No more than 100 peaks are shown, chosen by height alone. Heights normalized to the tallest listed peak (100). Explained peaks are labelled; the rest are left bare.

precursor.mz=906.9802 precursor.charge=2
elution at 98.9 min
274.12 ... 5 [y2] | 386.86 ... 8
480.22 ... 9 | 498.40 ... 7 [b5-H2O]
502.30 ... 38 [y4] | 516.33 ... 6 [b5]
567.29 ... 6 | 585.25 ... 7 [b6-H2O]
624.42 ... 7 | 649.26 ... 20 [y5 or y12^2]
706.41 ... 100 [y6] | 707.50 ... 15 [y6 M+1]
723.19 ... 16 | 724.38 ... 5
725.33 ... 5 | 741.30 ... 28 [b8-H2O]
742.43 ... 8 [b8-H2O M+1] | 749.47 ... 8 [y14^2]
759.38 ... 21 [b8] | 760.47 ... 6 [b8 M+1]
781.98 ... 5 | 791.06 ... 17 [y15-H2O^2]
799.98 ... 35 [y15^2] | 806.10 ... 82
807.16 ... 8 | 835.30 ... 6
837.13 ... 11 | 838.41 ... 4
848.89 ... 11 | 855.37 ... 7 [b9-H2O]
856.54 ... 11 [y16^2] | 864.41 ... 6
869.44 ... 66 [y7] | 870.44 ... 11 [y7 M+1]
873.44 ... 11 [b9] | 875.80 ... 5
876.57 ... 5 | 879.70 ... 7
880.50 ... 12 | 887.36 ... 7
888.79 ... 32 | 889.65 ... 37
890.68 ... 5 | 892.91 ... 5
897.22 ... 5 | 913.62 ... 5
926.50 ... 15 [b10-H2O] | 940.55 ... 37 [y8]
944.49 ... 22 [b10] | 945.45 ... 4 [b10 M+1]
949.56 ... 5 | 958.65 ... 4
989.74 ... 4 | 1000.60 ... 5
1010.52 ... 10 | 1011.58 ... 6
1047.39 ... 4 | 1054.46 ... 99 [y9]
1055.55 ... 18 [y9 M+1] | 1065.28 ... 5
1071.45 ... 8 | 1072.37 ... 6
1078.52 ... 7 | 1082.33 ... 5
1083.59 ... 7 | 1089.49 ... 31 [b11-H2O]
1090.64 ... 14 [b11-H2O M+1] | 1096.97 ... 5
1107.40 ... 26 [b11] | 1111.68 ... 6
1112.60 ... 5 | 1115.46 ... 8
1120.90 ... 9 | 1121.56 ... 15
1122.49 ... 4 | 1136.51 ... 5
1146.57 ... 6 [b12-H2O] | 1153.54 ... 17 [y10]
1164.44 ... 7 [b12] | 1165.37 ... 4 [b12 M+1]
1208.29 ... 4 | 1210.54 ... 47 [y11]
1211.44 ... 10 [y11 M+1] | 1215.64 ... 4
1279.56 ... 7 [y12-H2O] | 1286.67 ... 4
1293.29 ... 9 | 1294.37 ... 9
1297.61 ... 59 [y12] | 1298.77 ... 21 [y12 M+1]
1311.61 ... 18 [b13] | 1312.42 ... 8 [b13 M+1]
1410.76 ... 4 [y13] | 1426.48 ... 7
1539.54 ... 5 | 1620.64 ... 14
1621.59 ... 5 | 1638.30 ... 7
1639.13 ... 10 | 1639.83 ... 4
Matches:
1. TLTSLSGVNAYGFDLVR	99%
Mods: none
Chemical formula: C81H129N21O26
Calculated mass: 1811.9418 Da
Error: +2.3 ppm

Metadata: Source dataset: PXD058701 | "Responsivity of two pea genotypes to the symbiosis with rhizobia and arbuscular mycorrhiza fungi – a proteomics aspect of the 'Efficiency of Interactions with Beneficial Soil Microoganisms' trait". The sample comes from Lathyrus oleraceus. For digestion, trypsin was used. Which instrument and fragmentation? LTQ Orbitrap and CID. MS2 resolution: low (0.5 m/z tolerance).